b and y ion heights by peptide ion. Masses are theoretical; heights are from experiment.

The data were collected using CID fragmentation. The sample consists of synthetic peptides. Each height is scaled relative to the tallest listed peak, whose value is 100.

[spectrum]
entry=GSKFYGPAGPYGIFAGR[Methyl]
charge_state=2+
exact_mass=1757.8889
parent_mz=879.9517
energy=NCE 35
m/e	I(rel)	Annotation
1176.616	100	y12
1119.595	71	y11
1339.679	50	y13
951.505	36	y9
894.483	27	y8
808.399	26	b8
583.287	18	b5
640.309	17	b6
420.224	16	b4
865.420	13	b9
1486.748	13	y14
807.925	11	y15++
634.367	9	y6
464.262	8	y4
588.812	8	y12++
1295.642	7	b13
743.878	6	y14++
1022.542	5	y10
1125.536	5	b11
577.346	4	y5
851.441	4	y16++
560.301	3	y11++
721.859	3	b14++
737.362	3	b7
1513.747	3	b15
317.193	2	y3
670.343	2	y13++
797.430	2	y7
1182.558	2	b12
1442.710	2	b14
1570.769	2	b16
273.156	1	b3
476.256	1	y9++
785.888	1	b16++
962.473	1	b10

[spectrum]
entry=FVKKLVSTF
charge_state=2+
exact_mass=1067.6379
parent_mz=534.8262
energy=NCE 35
m/e	I(rel)	Annotation
822.508	100	y7
715.487	59	b6
461.292	47	y8++
411.758	40	y7++
694.413	32	y6
247.144	28	b2
802.519	24	b7
452.287	22	b8++
267.134	20	y2
503.334	20	b4
616.418	17	b5
166.086	11	y1
903.566	11	b8
354.166	10	y3
375.239	5	b3
921.577	5	y8
453.234	4	y4
358.247	3	b6++
566.318	3	y5
401.763	2	b7++

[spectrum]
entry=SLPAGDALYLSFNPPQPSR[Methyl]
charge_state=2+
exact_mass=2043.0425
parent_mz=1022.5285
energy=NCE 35
m/e	I(rel)	Annotation
695.383	100	y6
1349.674	47	b13
922.471	32	y17++
1043.527	24	y9
809.426	21	y7
1156.611	16	y10
1319.674	13	y11
956.495	12	y8
1671.838	11	b16
373.219	9	y3
1001.530	8	b10
598.331	6	y5
888.446	6	b9
1235.631	4	b12
725.383	3	b8
809.915	3	y14++
1088.562	3	b11
1432.758	3	y12
1446.726	3	b14
1503.795	2	y13

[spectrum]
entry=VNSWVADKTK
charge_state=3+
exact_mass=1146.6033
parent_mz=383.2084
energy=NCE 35
m/e	I(rel)	Annotation
524.775	100	y9++
467.753	75	y8++
214.119	13	b2
562.320	8	y5
281.663	6	y5++
424.237	6	y7++
491.282	4	y4
376.255	3	y3
331.198	2	y6++
487.230	2	b4
586.298	2	b5
661.388	2	y6
188.631	1	y3++
301.151	1	b3

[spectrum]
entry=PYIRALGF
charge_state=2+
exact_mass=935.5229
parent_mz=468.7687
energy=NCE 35
m/e	I(rel)	Annotation
676.414	100	y6
357.719	36	b6++
714.430	35	b6
261.123	29	b2
839.477	29	y7
563.330	21	y5
771.451	21	b7
223.108	20	y2
166.086	15	y1
386.229	15	b7++
601.346	7	b5
530.309	6	b4
374.207	4	b3
336.192	3	y3
407.229	3	y4
301.176	2	b5++
420.242	2	y7++
265.658	1	b4++

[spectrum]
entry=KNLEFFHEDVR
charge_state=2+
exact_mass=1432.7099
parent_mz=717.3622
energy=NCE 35
m/e	I(rel)	Annotation
653.315	100	y10++
1160.537	68	b9
274.187	39	y2
949.453	15	y7
655.316	12	y5
802.384	10	y6
1078.495	9	y8
1191.579	8	y9
916.468	6	b7
1305.622	5	y10
518.257	4	y4
632.340	4	b5
779.409	4	b6
1045.510	4	b8
389.214	3	y3
1259.605	3	b10
390.208	2	b6++
458.737	2	b7++
485.272	2	b4
539.751	2	y8++
580.772	2	b9++
596.293	2	y9++
243.145	1	b2
328.162	1	y5++
475.230	1	y7++
630.306	1	b10++

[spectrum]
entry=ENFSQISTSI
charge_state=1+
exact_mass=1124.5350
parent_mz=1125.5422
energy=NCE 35
m/e	I(rel)	Annotation
719.336	100	b6
994.448	82	b9
907.416	53	b8
806.368	35	b7
606.252	17	b5
648.356	10	y6
735.388	9	y7
882.457	9	y8
520.298	5	y5
391.161	3	b3
478.193	3	b4

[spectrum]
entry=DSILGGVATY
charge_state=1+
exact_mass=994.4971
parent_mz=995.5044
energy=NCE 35
m/e	I(rel)	Annotation
814.430	100	b9
642.346	59	b7
713.383	52	b8
680.361	18	y7
567.277	14	y6
543.277	6	b6
510.256	5	y5
793.445	4	y8
354.166	2	y3
429.234	2	b4
486.256	2	b5
453.234	1	y4
880.477	1	y9

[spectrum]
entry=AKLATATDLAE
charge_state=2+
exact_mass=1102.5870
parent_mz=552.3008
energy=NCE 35
m/e	I(rel)	Annotation
956.541	100	b10
885.504	54	b9
478.774	35	b10++
720.341	28	y7
657.393	27	b7
384.261	22	b4
219.098	20	y2
485.308	20	b5
447.209	17	y4
619.293	17	y6
772.420	13	b8
904.462	13	y9
556.345	8	b6
200.139	5	b2
443.256	5	b9++
791.378	5	y8
313.223	4	b3
332.182	4	y3
516.782	2	y10++
386.714	1	b8++

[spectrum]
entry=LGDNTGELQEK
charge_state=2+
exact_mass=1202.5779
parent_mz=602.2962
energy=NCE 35
m/e	I(rel)	Annotation
703.362	100	y6
517.298	61	y4
804.410	36	y7
501.230	24	b5
404.214	20	y3
918.453	20	y8
1090.501	19	y10
1033.480	18	y9
276.155	15	y2
646.341	15	y5
400.183	14	b4
286.140	12	b3
545.754	12	y10++
687.294	11	b7
558.252	9	b6
1057.480	9	b10
800.378	8	b8
928.437	6	b9
459.730	4	y8++
352.185	2	y6++
402.709	2	y7++

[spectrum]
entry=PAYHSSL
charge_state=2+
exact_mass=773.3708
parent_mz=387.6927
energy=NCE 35
m/e	I(rel)	Annotation
322.145	100	b6++
469.219	62	b4
606.288	44	y5
556.251	39	b5
219.134	38	y2
278.629	30	b5++
677.325	30	y6
169.097	21	b2
306.166	21	y3
643.283	20	b6
132.102	13	y1
235.113	13	b4++
443.225	7	y4
303.648	3	y5++
332.160	3	b3
339.166	2	y6++

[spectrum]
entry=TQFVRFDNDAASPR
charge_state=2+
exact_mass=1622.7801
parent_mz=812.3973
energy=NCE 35
m/e	I(rel)	Annotation
1123.517	100	b9
501.278	83	y5
894.447	57	b7
730.348	47	y7
992.443	13	y9
1352.623	10	b12
1265.591	8	b11
632.352	7	b5
845.375	7	y8
272.172	4	y2
359.204	4	y3
697.844	4	y12++
779.420	4	b6
1194.554	4	b10
377.182	3	b3
430.241	3	y4
597.781	3	b10++
616.305	3	y6
624.310	3	y11++
761.873	3	y13++
1008.490	3	b8
574.776	2	y10++
1449.676	2	b13
725.341	1	b13++

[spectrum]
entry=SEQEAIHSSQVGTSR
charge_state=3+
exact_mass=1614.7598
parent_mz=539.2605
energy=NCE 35
m/e	I(rel)	Annotation
700.350	100	y13++
420.220	43	y4
598.781	36	b11++
636.321	34	y12++
519.289	22	y5
627.291	17	b12++
217.082	15	b2
479.739	15	y9++
549.247	14	b10++
571.799	12	y11++
363.199	6	y3
658.304	6	b6
647.347	5	y6
345.140	4	b3
474.183	4	b4
485.217	4	b9++
821.411	4	y8
1097.486	3	b10
969.427	2	b9
260.148	1	y5++
262.151	1	y2
398.185	1	b7++
441.701	1	b8++
545.220	1	b5
677.815	1	b13++
734.379	1	y7
764.871	1	y14++
795.363	1	b7

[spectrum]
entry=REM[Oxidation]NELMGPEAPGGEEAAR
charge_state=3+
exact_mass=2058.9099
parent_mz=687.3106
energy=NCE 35
m/e	I(rel)	Annotation
637.779	100	b11++
786.374	78	y8
542.257	24	y11++
602.260	24	b10++
393.691	20	y8++
570.768	15	y12++
920.396	15	b7
977.418	12	b8
636.288	7	y13++
789.356	7	b6
489.213	6	b8++
857.411	6	y9
676.272	5	b5
1274.550	5	b11
632.300	4	y6
1083.506	4	y11
1140.528	4	y12
395.182	3	b6++
429.209	3	y9++
446.236	3	y4
807.848	3	b15++
814.373	3	y16++
943.406	3	b18++
537.739	2	b9++
575.278	2	y5
714.816	2	b13++
872.369	2	b16++
887.890	2	y17++
907.888	2	b17++
986.454	2	y10
433.186	1	b3
460.702	1	b7++
547.229	1	b4
743.327	1	b14++
1203.513	1	b10